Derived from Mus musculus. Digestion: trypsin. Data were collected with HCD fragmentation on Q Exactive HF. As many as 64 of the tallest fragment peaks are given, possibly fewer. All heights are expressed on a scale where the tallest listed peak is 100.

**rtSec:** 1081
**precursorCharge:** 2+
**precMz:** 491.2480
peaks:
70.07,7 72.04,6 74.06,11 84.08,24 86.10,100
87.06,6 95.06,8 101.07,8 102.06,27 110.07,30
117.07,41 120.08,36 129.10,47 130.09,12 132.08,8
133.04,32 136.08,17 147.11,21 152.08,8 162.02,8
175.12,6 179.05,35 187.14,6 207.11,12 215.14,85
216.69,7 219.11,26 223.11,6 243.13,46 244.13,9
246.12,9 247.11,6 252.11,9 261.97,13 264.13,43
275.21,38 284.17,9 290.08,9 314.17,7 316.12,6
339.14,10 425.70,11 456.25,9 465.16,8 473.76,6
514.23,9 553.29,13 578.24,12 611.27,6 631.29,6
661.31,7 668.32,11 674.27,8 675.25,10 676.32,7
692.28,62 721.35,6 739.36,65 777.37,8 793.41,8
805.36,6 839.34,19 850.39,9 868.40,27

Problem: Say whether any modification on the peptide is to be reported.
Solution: No modifications to list.

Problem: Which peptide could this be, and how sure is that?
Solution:
#1 LEADYDKK (confidence 99%)

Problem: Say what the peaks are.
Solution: 86.10 imm(L/I), 215.14 a2, 739.36 y6, 129.10 y1-H2O, 243.13 b2, 275.21 y2, 868.40 y7, 102.06 imm(E), 84.08 imm(K-NH3), 147.11 y1, 136.08 imm(Y), 553.29 y4, 130.09 y1-NH3, 425.70 y7-H2O^2, 668.32 y5, 850.39 y7-H2O, 465.16 internal ADYD, 314.17 b3, 721.35 y6-H2O, 316.12 internal EAD

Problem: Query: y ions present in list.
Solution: y1, y2, y4, y5, y6 and y7.